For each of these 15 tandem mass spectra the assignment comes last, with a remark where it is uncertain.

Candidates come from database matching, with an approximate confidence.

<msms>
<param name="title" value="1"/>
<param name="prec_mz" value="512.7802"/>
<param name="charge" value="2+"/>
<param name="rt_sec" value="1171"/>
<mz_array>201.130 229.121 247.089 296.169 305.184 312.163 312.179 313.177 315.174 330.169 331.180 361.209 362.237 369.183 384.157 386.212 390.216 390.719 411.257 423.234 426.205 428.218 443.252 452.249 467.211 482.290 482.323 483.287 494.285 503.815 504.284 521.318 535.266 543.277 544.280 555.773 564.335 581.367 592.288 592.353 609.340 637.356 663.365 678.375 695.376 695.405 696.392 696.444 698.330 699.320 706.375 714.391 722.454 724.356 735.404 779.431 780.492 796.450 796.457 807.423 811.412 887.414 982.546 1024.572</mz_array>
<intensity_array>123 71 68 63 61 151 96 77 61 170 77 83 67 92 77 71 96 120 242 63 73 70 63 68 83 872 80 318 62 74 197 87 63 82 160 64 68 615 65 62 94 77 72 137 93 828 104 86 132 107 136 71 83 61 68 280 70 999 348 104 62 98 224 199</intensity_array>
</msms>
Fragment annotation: 312.18 -> y_2 +HR | 411.26 -> y_3 +V | 482.29 -> y_4 +A | 581.37 -> y_5 +V | 695.41 -> y_6 +N | 796.45 -> y_7 +T | 229.12 -> b_2 +DI | 330.17 -> b_3 +T | 543.28 -> b_5 +NV | 564.34 -> y_5-NH3 | 678.38 -> y_6-NH3 | 779.43 -> y_7-NH3 | 390.22 -> y_7-NH3++ | 312.16 -> b_3-H2O | 426.21 -> b_4-H2O | 695.38 -> b_7-H2O
Possible identities:
#1 DITNVAVHR (almost certain)
Chemical formula: C43H73N15O14
Mass error: -0.3 ppm
Residues the ladder does not order: D1-I2, H8-R9

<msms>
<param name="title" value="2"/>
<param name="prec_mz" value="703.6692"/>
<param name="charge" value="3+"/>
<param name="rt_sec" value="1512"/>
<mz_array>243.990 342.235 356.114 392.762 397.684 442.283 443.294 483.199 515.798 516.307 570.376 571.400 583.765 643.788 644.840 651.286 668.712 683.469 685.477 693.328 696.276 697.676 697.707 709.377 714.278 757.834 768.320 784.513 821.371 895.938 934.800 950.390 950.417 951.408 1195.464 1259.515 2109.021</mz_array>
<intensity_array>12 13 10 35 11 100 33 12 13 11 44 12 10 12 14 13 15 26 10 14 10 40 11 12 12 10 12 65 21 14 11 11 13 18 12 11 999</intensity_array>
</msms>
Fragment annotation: 442.28 -> y_4 | 570.38 -> y_5 +K | 683.47 -> y_6 +I | 342.24 -> y_6++ | 784.51 -> y_7 +T | 392.76 -> y_7++ | 515.80 -> y_9++ +DM | 644.84 -> y_11++ +EE | 950.39 -> b_7 | 697.68 -> p-H2O+++ | 2109.02 -> p
Possible identities:
#1 YRENEEEEDMTIKPAVR (highly likely)
Chemical formula: C88H141N25O33S
Mass error: +0.6 ppm
Residues the ladder does not order: Y1-E6, D9-M10, P14-R17

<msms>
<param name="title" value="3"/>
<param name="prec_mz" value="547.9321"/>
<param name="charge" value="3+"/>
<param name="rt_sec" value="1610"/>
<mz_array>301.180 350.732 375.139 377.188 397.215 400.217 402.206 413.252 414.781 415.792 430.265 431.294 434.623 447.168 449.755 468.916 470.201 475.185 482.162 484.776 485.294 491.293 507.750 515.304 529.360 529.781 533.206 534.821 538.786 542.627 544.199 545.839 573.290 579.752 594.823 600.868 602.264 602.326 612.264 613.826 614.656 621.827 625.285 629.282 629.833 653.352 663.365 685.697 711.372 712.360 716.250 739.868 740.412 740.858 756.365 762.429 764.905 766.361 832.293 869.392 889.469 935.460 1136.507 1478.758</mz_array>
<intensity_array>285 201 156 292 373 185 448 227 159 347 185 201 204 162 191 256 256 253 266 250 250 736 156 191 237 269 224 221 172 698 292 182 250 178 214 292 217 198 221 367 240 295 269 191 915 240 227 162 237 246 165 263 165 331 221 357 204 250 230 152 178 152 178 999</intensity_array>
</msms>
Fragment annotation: 602.33 -> y_5 | 529.78 -> y_9++ | 573.29 -> y_10++ +S | 629.83 -> y_11++ +L | 711.37 -> y_12++ +Y | 1478.76 -> y_13 +G | 739.87 -> y_13++
Possible identities:
#1 YGYLSQDNVGDVRR (highly likely)
Chemical formula: C70H108N22O24
Mass error: -9.9 ppm
Residues the ladder does not order: Q6-V9, G10-R14

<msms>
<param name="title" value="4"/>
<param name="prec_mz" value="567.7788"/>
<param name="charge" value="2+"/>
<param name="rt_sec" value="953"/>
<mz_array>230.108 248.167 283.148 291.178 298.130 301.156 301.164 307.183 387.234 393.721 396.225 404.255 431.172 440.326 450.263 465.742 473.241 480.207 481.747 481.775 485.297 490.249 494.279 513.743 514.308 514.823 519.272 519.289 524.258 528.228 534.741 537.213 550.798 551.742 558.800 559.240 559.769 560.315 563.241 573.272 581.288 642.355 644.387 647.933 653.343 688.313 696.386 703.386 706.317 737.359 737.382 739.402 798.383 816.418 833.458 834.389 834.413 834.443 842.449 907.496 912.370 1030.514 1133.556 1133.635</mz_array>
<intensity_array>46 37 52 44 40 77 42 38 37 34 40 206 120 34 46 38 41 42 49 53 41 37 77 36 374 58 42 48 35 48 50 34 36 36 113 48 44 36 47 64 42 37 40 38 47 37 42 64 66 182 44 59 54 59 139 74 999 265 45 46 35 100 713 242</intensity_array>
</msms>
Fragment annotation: 404.26 -> y_4 | 519.29 -> y_5 +D | 737.36 -> y_7 +SM | 834.41 -> y_8 +P | 301.16 -> b_3 +DGK | 387.23 -> y_4-NH3 | 473.24 -> y_9-NH3++ | 283.15 -> b_3-H2O
Possible identities:
#1 DGKPSMDLGSK (almost certain)
Chemical formula: C46H79N13O18S
Mass error: +3.9 ppm
Source protein: PHD finger protein ALFIN-LIKE 1 (AL1, Q9FFF5)
Residues: 142-152
Residues the ladder does not order: D1-K3, S5-M6, L8-K11

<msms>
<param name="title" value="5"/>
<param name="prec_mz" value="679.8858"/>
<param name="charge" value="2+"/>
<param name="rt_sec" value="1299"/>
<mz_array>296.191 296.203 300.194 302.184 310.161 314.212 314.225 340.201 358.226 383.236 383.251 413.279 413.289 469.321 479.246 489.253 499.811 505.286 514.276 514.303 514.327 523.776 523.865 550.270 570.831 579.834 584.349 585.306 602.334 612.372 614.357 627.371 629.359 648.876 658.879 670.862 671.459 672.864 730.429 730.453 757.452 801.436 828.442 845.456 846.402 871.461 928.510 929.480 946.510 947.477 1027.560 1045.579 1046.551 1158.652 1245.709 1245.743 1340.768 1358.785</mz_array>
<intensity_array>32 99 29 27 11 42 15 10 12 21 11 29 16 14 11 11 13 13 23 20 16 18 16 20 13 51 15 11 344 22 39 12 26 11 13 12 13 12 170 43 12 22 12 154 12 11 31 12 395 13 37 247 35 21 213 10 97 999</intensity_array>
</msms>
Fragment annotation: 505.29 -> y_4 | 602.33 -> y_5 +P | 730.43 -> y_6 +K | 845.46 -> y_7 +D | 946.51 -> y_8 +T | 1045.58 -> y_9 +V | 1158.65 -> y_10 +I | 579.83 -> y_10++ | 1245.71 -> y_11 +S | 314.21 -> b_3 +ISI | 413.28 -> b_4 +V | 514.33 -> b_5 +T | 629.36 -> b_6 +D | 757.45 -> b_7 +K | 585.31 -> y_5-NH3 | 828.44 -> y_7-NH3 | 928.51 -> y_8-H2O | 929.48 -> y_8-NH3 | 1027.56 -> y_9-H2O | 570.83 -> y_10-H2O++ | 296.20 -> b_3-H2O | 1358.79 -> p | 300.19 -> SIV internal
Possible identities:
#1 ISIVTDKPQTTR (almost certain)
Chemical formula: C58H103N17O20
Mass error: +0.4 ppm
Residues the ladder does not order: Q9-R12

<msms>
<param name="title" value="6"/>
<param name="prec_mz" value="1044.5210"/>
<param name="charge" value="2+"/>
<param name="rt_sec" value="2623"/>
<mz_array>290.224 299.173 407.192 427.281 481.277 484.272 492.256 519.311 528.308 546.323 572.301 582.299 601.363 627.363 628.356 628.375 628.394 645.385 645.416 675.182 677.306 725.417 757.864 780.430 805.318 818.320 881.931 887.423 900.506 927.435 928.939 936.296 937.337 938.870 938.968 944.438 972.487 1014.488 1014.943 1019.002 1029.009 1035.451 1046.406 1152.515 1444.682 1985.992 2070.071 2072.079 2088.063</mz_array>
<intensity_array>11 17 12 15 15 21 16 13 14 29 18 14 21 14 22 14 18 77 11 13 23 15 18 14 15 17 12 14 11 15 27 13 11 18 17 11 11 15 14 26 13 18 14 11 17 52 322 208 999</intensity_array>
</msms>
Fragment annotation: 972.49 -> y_8 | 645.39 -> b_6 | 900.51 -> b_9 +PAS | 627.36 -> b_6-H2O | 628.36 -> b_6-NH3
Possible identities:
#1 QKAAFVPASESAIDTSYFR (about even)

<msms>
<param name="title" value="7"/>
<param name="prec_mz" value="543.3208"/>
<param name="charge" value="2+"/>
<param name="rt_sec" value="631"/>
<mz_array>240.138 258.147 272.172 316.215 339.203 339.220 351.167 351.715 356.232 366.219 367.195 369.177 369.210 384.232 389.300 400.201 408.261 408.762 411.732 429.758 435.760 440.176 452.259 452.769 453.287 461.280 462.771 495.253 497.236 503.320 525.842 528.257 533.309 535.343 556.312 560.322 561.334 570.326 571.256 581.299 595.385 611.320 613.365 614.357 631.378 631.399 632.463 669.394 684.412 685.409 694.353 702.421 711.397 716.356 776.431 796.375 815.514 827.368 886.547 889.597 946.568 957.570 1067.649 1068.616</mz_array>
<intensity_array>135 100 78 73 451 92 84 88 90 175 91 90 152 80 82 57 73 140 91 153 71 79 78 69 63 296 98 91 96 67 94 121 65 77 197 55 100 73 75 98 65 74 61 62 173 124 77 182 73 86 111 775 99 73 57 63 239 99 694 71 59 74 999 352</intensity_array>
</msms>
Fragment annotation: 503.32 -> y_4 | 631.38 -> y_5 +Q | 702.42 -> y_6 +A | 351.72 -> y_6++ | 815.51 -> y_7 +I | 408.26 -> y_7++ | 886.55 -> y_8 +A | 957.57 -> y_9 +A | 384.23 -> b_4 | 613.37 -> y_5-H2O | 614.36 -> y_5-NH3 | 684.41 -> y_6-H2O | 685.41 -> y_6-NH3 | 366.22 -> b_4-H2O | 367.20 -> b_4-NH3 | 694.35 -> b_7-H2O | 411.73 -> b_8-H2O++ | 356.23 -> a_4
Possible identities:
#1 QAAIAQEKVK (almost certain)
Chemical formula: C47H84N14O15
Mass error: +2.8 ppm
Residues the ladder does not order: E7-K10

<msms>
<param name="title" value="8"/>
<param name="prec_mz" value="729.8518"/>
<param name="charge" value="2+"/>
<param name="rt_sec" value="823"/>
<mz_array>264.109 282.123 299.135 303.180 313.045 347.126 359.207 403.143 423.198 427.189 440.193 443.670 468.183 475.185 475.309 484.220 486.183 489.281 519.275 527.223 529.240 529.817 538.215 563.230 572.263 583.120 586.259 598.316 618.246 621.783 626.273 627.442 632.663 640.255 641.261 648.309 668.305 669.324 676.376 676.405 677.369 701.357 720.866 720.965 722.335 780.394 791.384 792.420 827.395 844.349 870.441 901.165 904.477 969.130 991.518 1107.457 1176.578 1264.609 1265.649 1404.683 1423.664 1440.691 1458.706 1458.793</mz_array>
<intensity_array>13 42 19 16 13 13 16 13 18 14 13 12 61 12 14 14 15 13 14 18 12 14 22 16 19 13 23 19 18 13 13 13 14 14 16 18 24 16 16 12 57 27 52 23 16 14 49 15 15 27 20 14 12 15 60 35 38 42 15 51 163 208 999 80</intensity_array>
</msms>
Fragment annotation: 676.38 -> y_7 | 791.38 -> y_8 +D | 904.48 -> y_9 +L | 991.52 -> y_10 +S | 1264.61 -> y_13 +SAD | 282.12 -> b_3 +GHS | 468.18 -> b_5 +AD | 668.31 -> b_7 +SL | 264.11 -> b_3-H2O | 563.23 -> b_12-NH3++ | 440.19 -> a_5
Possible identities:
#1 GHSADSLDSNASVAK (highly likely)
Chemical formula: C58H95N19O25
Mass error: +9.9 ppm
Residues the ladder does not order: G1-H2, A4-D5, S9-K15

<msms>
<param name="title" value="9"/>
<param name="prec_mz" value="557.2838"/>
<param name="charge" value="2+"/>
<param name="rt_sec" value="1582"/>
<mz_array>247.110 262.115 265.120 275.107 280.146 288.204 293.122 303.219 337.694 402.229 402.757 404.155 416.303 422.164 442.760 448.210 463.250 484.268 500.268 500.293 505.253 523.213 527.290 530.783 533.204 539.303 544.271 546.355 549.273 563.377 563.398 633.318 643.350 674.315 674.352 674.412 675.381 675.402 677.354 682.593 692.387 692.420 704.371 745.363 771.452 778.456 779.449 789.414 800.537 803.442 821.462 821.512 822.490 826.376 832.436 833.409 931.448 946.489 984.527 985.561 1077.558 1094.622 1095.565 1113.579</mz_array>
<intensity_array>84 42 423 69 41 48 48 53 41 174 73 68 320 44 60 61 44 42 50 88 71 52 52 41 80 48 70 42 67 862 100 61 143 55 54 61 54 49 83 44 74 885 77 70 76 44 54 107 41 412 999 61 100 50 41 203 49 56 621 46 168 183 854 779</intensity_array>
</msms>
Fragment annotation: 288.20 -> y_2 +IR | 416.30 -> y_3 +K | 563.38 -> y_4 +F | 692.42 -> y_5 +E | 821.46 -> y_6 +E | 984.53 -> y_7 +Y | 293.12 -> b_2 +EY | 422.16 -> b_3 +E | 826.38 -> b_6 +EFK | 546.36 -> y_4-NH3 | 674.41 -> y_5-H2O | 675.38 -> y_5-NH3 | 803.44 -> y_6-H2O | 402.23 -> y_6-H2O++ | 275.11 -> b_2-H2O | 404.16 -> b_3-H2O | 533.20 -> b_4-H2O | 265.12 -> a_2 | 1113.58 -> p
Possible identities:
#1 EYEEFKIR (almost certain)
Chemical formula: C51H76N12O16
Mass error: +2.5 ppm
Residues the ladder does not order: I7-R8

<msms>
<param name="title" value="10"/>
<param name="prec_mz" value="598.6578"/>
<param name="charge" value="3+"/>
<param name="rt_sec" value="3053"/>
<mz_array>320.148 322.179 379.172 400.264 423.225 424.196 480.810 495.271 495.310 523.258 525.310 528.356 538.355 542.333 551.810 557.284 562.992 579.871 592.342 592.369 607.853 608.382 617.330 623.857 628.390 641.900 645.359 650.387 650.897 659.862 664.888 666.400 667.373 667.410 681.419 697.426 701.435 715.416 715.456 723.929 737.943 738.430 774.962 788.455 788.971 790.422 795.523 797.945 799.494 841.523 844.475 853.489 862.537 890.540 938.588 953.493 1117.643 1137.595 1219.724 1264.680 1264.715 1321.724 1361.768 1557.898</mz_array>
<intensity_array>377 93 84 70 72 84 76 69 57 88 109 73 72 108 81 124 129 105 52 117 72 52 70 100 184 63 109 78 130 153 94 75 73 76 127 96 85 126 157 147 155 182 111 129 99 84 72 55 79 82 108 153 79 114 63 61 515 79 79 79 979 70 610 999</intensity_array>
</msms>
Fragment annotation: 320.15 -> y_3 +TEA | 400.26 -> b_4 | 528.36 -> b_5 +K | 841.52 -> b_8 +DVV | 1117.64 -> b_10 +FE | 1264.68 -> b_11 +F | 1361.77 -> b_12 +P | 788.46 -> b_14++ +IT | 623.86 -> b_11-H2O++ | 1557.90 -> b_14-H2O | 844.48 -> b_15-NH3++ | 523.26 -> VFEF internal
Possible identities:
#1 KLTGKDVVFEFPITEA (highly likely)
Chemical formula: C84H132N18O25
Mass error: -5.3 ppm
Source protein: Small ribosomal subunit protein eS7z (RPS7A, Q9C514)
Residues: 176-191
Residues the ladder does not order: K1-G4, D6-V8, F9-E10, E15-A16

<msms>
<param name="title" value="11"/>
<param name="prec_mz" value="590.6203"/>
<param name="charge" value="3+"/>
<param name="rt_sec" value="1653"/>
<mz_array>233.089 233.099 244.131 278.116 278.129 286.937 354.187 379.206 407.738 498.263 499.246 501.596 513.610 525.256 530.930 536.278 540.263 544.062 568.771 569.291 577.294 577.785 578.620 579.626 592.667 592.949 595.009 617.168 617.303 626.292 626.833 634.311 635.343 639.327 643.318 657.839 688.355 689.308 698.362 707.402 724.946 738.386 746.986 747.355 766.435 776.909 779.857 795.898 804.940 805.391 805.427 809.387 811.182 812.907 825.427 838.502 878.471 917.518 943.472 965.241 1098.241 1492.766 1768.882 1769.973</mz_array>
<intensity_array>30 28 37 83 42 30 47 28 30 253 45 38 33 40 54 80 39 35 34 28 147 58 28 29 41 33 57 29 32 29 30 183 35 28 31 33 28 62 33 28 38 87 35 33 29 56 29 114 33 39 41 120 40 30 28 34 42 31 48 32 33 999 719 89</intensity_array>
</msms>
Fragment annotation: 354.19 -> y_5++ | 577.29 -> y_8++ +PYW | 634.31 -> y_9++ +N | 698.36 -> y_10++ +K | 1492.77 -> y_11 +P | 536.28 -> y_12+++ +N | 278.12 -> b_2 +YN | 617.30 -> b_5 +PKN | 568.77 -> y_8-NH3++
Possible identities:
#1 YNPKNPYWFNRDR (highly likely)
Chemical formula: C82H112N24O21
Mass error: -2.4 ppm
Residues the ladder does not order: P6-W8, F9-R13

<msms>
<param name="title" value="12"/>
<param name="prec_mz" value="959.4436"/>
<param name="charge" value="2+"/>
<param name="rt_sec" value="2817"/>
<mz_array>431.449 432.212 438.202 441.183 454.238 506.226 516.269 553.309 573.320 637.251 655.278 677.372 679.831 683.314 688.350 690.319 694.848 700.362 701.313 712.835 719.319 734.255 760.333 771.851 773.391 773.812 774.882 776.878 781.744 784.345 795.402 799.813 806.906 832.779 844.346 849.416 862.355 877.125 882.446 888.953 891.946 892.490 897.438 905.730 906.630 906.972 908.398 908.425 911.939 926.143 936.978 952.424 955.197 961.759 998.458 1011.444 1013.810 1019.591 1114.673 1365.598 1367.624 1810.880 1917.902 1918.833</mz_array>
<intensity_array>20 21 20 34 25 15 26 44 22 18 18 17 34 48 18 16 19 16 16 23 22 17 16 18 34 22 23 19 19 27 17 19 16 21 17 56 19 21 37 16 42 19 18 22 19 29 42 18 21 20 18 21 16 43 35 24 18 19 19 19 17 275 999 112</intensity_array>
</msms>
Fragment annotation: 1365.60 -> y_10 | 454.24 -> b_4 | 773.39 -> b_7 +VYG
Possible identities:
#1 [Gln->pyro-Glu]-QLTQVYGFYDEC[Carbamidomethyl]QRK (about even)

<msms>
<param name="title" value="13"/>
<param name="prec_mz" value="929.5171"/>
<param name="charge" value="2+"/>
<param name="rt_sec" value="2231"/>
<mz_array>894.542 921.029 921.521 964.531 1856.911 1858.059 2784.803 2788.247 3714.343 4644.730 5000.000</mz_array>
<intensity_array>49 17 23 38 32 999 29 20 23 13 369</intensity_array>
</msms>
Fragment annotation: 894.54 -> y_9
Possible identities:
#1 GVVTEIIHDPGRGAPLAR (about even)

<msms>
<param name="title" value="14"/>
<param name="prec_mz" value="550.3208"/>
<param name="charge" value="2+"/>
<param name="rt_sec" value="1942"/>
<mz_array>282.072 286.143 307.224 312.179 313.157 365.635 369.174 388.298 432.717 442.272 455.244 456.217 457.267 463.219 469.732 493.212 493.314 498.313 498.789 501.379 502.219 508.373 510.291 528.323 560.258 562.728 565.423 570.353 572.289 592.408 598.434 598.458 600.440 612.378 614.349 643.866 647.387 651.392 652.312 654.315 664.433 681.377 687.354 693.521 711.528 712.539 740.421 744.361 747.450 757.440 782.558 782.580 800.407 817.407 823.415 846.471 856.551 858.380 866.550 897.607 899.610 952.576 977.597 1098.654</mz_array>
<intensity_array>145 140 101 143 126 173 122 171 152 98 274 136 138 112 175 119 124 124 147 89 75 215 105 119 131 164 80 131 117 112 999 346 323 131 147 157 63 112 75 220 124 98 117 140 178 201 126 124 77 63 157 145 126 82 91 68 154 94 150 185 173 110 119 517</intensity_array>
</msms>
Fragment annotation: 388.30 -> y_3 +LKK | 501.38 -> y_4 +L | 598.43 -> y_5 +P | 782.56 -> y_7 +AI | 502.22 -> b_5
Possible identities:
#1 DSDAIPLLKK (highly likely)
Chemical formula: C49H86N12O16
Mass error: -1.3 ppm
Residues the ladder does not order: D1-D3, A4-I5, L8-K10

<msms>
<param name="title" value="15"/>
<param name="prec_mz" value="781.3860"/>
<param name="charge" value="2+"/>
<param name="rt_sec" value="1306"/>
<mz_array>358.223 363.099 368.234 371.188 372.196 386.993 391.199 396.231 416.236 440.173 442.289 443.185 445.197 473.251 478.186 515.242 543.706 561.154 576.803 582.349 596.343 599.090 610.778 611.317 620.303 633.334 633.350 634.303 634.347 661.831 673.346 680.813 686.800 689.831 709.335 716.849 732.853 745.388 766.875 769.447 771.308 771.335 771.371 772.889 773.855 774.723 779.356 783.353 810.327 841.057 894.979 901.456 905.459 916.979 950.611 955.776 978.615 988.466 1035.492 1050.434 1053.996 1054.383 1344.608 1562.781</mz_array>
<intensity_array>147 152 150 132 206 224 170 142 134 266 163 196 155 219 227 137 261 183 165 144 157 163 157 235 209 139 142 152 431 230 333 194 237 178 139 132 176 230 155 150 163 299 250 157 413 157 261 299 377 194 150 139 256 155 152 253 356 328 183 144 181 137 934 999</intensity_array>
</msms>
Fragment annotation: 633.33 -> y_5 | 905.46 -> y_8 +NSA | 771.37 -> b_8 | 396.23 -> b_5-H2O
Possible identities:
#1 AAVTANENSAFQNPK (about even)

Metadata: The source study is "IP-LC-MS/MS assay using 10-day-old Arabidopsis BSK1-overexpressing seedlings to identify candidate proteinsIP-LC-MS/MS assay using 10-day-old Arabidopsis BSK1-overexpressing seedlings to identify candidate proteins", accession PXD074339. This one is from Arabidopsis thaliana. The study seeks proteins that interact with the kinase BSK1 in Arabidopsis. Seedling proteins extracted in sucrose/Tris buffer, anti-GFP magnetic bead immunoprecipitation, DTT reduction, iodoacetamide alkylation, trypsin digestion; Easy-nLC 1200 coupled to timsTOF Pro LC-MS/MS. Sample conditions: material: seedlings; time: 10 days; extract: anti-GFP immunoprecipitation. Proteolytic enzyme: trypsin. Fragmentation was carried out by CID, with timsTOF Pro as the instrument.